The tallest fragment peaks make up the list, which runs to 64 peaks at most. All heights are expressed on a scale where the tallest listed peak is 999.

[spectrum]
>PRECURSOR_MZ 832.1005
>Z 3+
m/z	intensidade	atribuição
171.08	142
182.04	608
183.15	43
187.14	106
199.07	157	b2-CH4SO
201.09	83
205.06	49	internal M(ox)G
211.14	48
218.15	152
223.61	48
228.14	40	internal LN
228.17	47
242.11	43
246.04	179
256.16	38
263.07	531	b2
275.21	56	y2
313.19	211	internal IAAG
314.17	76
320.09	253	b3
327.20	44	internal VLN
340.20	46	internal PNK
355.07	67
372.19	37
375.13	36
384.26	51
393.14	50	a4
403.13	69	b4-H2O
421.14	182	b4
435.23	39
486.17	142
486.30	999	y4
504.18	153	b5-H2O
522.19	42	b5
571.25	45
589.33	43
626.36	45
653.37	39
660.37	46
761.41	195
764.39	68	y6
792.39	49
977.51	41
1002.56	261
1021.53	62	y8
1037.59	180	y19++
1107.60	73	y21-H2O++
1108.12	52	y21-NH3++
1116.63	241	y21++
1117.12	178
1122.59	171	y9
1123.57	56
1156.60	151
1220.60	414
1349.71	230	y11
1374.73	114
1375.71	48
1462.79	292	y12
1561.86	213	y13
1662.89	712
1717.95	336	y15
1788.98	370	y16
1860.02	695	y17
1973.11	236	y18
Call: DM(ox)GTTIAAGVVLNITEKYDPNKK (99%)
PTMs: oxidation on M2; Calculated mass: 2493.2785 Da; Mass error: +0.5 ppm; Matched intensity: 58%; Backbone bonds with an ion: 15 of 22; Species: Nitrososphaera viennensis; Neutral mass: 2493.280 Da; Order taken from the database: D1-M2, G9-V10, N13-I14, E16-K17, Y18-D19, P20-N21

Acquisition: The analysed material came from Nitrososphaera viennensis EN76. Sample conditions: strain: EN76; material: cells; treatment: copper limitation (TETA chelator); time: 13 days; extract: TRIzol protein extract. Proteins were subjected to digestion with trypsin. The measurements were made on Q Exactive Plus. Fragment peaks have been charge-reduced to 1+ wherever their charge could be determined.